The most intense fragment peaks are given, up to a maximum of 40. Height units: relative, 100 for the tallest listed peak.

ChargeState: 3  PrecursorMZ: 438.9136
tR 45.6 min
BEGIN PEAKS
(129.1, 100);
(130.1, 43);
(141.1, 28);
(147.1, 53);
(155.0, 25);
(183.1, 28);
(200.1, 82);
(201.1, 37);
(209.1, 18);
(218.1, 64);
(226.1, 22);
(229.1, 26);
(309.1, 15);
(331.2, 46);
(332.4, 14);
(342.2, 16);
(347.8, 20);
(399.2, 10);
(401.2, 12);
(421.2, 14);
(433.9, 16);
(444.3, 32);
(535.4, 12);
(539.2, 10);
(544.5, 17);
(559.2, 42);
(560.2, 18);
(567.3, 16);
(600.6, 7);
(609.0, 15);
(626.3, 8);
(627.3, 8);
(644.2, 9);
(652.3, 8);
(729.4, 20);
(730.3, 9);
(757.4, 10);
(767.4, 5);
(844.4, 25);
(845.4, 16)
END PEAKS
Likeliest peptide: NIDKDGLDLLAK
Est. probability: 99%
Modified residues: none; Calculated monoisotopic mass: 1313.7191 Da; Precursor error: -0.1 ppm; Explained intensity: 56%; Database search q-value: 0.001; Protein: Cyclin-dependent kinase 1-A (cdk1-a, P35567); Organism: Xenopus laevis; Neutral mass: 1313.719 Da
Annotation:
129.1  y1-H2O
147.1  y1
200.1  a2 or y2-H2O
218.1  y2
331.2  y3
444.3  y4
535.4  y10-H2O^2
544.5  y10^2
559.2  y5
560.2  y5+i
600.6  y11^2
626.3  b6-NH3
729.4  y7
730.3  y7+i
844.4  y8
845.4  y8+i

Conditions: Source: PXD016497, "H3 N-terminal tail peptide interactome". The sample comes from Xenopus laevis. Conditions of this sample: material: egg extract; extract: biotinylated H3.3 N-terminal tail peptide pull-down, streptavidin beads. The enzyme used for digestion was trypsin. The spectra come from Orbitrap Fusion, and fragmentation was by HCD. Fragment tolerance: 0.5 m/z.